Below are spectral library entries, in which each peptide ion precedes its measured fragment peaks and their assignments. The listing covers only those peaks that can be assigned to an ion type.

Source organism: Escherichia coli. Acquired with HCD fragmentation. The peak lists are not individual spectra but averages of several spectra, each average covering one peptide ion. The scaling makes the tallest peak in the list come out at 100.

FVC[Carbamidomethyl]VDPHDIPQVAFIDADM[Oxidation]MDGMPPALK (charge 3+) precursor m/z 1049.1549
1478.7227 [7] <b13>
1407.6039 [16] <y13>
1308.6123 [9] <b11>
1221.5480 [8] <y11>
1083.5005 [17] <b9>
1043.4985 [9] <prec-NH3^3+>
959.4730 [11] <y9>
828.4346 [11] <y8>
739.8551 [11] <b13^2+>
713.4001 [12] <y7>
704.3422 [11] <b12^2+>
655.3123 [9] <b11^2+ M+1>
654.8022 [12] <b11^2+>
525.3391 [100] <y5>
428.2863 [13] <y4>
407.1749 [8] <b3>
260.1974 [8] <y2>
219.1496 [11] <a2>
147.1125 [11] <y1>
129.1023 [13] <y1-H2O>
120.0809 [33] <imm F>
Probability correct: 90%
Other contenders: FVC[Carbamidomethyl]VDPHDIPQVAFIDADMM[Oxidation]DGMPPALK, 5%

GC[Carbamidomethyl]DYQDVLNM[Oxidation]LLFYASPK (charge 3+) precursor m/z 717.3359
825.4472 [25] <y7>
712.3694 [54] <y6>
706.3918 [51] <y12^2+>
565.2950 [21] <y5>
333.0865 [24] <b3>
331.1962 [25] <y3>
262.0854 [18] <internal NM[Oxidation]>
244.1654 [56] <y2>
228.1333 [19] <internal LN>
218.0581 [14] <b2>
147.1143 [17] <y1>
136.0756 [97] <imm Y>
130.0866 [14] <y1-NH3>
129.1026 [29] <y1-H2O>
120.0811 [100] <imm F>
Probability correct: 99%